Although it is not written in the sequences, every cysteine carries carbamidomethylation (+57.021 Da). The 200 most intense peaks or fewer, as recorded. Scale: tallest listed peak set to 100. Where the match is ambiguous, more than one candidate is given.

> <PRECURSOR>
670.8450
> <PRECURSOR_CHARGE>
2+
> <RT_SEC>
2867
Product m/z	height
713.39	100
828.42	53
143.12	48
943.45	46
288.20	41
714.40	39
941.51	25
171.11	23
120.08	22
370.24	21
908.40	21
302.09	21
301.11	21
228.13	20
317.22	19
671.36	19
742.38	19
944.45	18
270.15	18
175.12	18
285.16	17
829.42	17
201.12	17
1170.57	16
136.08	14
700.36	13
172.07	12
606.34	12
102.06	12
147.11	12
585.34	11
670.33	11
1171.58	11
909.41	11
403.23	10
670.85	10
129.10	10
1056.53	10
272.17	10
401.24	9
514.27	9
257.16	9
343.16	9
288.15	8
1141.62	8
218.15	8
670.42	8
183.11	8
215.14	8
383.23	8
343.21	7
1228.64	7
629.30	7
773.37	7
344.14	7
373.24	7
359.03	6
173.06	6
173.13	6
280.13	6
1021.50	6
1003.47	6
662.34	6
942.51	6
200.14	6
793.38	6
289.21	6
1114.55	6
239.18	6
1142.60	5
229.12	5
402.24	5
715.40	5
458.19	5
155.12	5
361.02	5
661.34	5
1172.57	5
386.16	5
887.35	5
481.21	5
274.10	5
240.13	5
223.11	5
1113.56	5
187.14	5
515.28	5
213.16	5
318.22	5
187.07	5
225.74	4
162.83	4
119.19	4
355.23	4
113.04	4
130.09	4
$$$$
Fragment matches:
y1: 175.12
y2: 288.20
y3: 403.23
y6: 713.39
y7: 828.42
y8: 943.45
y9: 1056.53
y10: 1113.56
y11: 1170.57
b2: 171.11
b3: 228.13
b4: 285.16
a2: 143.12
a3: 200.14
a4: 257.16
precursor^2+: 670.85
int LD-CO: 201.12
int LD: 229.12
int GGLD: 343.16
int LDD: 344.14
y2 isotope: 289.21
y6 isotope: 714.40
y6 2nd isotope: 715.40
y7 isotope: 829.42
y8 isotope: 944.45
Possible sequences:
1. GLGGLDDPNVDLR (confidence 99%)
Modifications: none
Formula: C56H93N17O21
Calculated mass: 1339.6732 Da
Mass error: +1.7 ppm
Explained intensity: 46%
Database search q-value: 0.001
Measured neutral mass: 1339.675 Da

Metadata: The sample originates from Craspedostauros australis. Sample conditions: material: frustule (cell wall) extract. Proteolysis was carried out with trypsin. Instrument for these spectra: Q Exactive HF.